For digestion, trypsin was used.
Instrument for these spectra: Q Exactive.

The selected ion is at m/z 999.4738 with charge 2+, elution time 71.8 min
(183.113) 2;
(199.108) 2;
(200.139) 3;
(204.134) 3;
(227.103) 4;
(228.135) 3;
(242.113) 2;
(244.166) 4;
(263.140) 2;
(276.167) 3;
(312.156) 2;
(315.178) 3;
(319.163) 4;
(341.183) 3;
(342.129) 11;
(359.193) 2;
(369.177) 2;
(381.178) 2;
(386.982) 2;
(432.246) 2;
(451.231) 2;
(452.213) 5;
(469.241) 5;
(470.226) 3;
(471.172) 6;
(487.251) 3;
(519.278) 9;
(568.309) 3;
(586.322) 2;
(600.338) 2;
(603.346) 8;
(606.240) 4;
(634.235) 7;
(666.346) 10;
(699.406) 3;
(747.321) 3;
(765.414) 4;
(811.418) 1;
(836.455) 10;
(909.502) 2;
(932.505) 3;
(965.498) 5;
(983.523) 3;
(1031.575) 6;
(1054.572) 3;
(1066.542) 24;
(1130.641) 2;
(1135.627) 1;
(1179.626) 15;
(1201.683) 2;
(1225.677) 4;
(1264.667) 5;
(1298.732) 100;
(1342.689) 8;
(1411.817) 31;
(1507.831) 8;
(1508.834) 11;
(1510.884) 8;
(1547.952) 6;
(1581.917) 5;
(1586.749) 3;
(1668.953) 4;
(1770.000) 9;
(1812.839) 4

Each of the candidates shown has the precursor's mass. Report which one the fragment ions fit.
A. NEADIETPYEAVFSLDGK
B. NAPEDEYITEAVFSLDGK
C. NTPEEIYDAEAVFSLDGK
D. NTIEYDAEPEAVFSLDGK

(B)
Matched b and y fragment ions: 8 for A, 13 for B, 8 for C and 8 for D.

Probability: 99%
Ions assigned: 1066.542 (y10); 1179.626 (y11); 342.129 (int(PED)); 666.346 (y6); 836.455 (y8); 519.278 (y5); 1342.689 (y12); 634.235 (int(PEDEY)); 471.172 (int(PEDE)); 965.498 (y9); 1812.839 (y16); 319.163 (y3); 765.414 (y7); 204.134 (y2); 747.321 (int(PEDEYI)); 1586.749 (y14); 432.246 (y4)
Apparently also in the isolation window: QVTSAVLPAVVTLDVVETR, charge 2, m/z 999.07; its peaks: 228.135 (b2); 276.167 (y2); 487.251 (b5); 586.322 (b6); 603.346 (y5); 699.406 (b7); 932.505 (y8); 1031.575 (y9); 1130.641 (y10); 1201.683 (y11); 1298.732 (y12); 1411.817 (y13); 1510.884 (y14); 1581.917 (y15); 1668.953 (y16); 1770.000 (y17)